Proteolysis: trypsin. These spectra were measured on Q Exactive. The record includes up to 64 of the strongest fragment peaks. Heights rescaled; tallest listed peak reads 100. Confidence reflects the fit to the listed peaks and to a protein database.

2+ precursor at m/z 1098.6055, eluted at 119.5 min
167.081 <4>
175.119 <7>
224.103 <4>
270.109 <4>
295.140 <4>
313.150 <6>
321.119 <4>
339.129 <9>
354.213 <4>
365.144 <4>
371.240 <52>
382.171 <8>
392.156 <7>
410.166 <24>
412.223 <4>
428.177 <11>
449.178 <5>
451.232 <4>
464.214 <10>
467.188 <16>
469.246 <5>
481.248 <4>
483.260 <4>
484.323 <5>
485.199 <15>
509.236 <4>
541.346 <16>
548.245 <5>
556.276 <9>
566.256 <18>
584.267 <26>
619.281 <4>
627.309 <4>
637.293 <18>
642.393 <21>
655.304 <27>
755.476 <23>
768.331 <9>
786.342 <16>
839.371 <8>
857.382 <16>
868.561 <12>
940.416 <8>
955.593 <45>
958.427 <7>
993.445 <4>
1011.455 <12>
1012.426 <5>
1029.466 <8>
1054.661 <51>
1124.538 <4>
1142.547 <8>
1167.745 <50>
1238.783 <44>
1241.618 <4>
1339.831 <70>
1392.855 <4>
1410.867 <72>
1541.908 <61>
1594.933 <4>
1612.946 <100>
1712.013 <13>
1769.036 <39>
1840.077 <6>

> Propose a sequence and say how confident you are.
DGPSAGVAMATAIVSIITGIPVR 0.99

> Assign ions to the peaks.
- 175.119: y1
- 270.109: b3
- 313.150: internal GPSA
- 339.129: b4-H2O
- 354.213: y3-NH3
- 371.240: y3
- 410.166: b5-H2O
- 428.177: b5
- 467.188: b6-H2O
- 483.260: internal PSAGVA
- 484.323: y4
- 485.199: b6
- 541.346: y5
- 556.276: a7
- 566.256: b7-H2O
- 584.267: b7
- 627.309: a8
- 637.293: b8-H2O
- 642.393: y6
- 655.304: b8
- 755.476: y7
- 768.331: b9-H2O
- 786.342: b9
- 839.371: b10-H2O
- 857.382: b10
- 868.561: y8
- 940.416: b11-H2O
- 955.593: y9
- 958.427: b11
- 1011.455: b12-H2O
- 1029.466: b12
- 1054.661: y10
- 1124.538: b13-H2O
- 1142.547: b13
- 1167.745: y11
- 1238.783: y12
- 1241.618: b14
- 1339.831: y13
- 1392.855: y14-H2O
- 1410.867: y14
- 1541.908: y15
- 1594.933: y16-H2O
- 1612.946: y16
- 1712.013: y17
- 1769.036: y18
- 1840.077: y19

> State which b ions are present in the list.
b3, b5, b6, b7, b8, b9, b10, b11, b12, b13 and b14.

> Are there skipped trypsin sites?
No.